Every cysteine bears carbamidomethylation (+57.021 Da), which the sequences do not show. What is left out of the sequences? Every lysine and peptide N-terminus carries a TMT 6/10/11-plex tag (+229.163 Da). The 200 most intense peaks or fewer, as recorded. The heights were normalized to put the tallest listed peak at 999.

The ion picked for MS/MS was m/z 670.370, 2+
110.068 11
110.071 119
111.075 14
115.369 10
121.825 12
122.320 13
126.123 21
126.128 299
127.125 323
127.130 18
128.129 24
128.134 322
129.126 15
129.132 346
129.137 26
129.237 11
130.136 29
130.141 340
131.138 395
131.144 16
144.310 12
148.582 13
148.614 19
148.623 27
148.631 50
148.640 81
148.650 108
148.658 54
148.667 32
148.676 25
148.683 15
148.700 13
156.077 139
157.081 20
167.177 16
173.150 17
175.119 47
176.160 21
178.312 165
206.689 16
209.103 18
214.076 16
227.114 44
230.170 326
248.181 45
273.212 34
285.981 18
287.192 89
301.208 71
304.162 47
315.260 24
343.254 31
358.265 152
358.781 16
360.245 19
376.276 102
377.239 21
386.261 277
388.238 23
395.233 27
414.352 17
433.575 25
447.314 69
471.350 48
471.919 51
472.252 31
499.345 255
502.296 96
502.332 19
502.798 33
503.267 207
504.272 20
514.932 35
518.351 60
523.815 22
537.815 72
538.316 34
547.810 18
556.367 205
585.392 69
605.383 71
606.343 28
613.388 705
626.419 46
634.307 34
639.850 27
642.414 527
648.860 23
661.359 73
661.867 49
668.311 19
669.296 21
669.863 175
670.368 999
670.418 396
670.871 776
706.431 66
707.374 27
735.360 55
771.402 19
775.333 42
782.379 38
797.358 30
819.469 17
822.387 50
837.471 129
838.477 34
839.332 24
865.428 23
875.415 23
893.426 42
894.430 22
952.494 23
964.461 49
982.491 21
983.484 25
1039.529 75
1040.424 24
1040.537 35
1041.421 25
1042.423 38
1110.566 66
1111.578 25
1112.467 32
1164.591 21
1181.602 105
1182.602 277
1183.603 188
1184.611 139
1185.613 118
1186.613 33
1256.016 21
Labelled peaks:
ion	m/z
y1	376.28
y2	447.31
y3	518.35
y4	605.38
y5	706.43
y6	837.47
y7	952.49
y8	1039.53
b1	301.21
b2	388.24
b3	503.27
b4	634.31
b5	735.36
b6	822.39
b7	893.43
b8	964.46
y1-H2O	358.27
y6-H2O	819.47
b7-H2O	875.42
a1	273.21
a2	360.25
a7	865.43
precursor-H2O 2+	661.36
precursor 2+	670.37
cleaved tag	230.17
tag reporter	126.12
tag reporter	126.13
tag reporter	127.13
tag reporter	127.13
tag reporter	128.13
tag reporter	128.13
tag reporter	129.13
tag reporter	129.13
tag reporter	129.14
tag reporter	130.14
tag reporter	130.14
tag reporter	131.14
tag reporter	131.14
b3 13C	504.27
precursor-H2O 2+ 13C	661.87
precursor 2+ 13C	670.87
y6 13C	838.48
b7 13C	894.43
y8 13C	1040.54
Matches:
1. ASDMTSAAK (99%)
Modifications: only the fixed ones | Elemental formula: C50[13C]8H100N12[15N]2O19S | Explained intensity: 49% | Backbone bonds with an ion: 8 of 8 | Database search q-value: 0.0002 | Residues whose order the peaks leave open: none

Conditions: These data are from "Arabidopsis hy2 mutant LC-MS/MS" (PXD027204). The biological source of the sample is Arabidopsis thaliana. Sample details: strain: Col-4; material: seedlings; genotype: wild type; medium: half-strength Murashige and Skoog, 1% sucrose, agar; fraction: 5. Proteins were cut into peptides with trypsin. Precursors were fragmented using HCD; instrument: Orbitrap Fusion Lumos.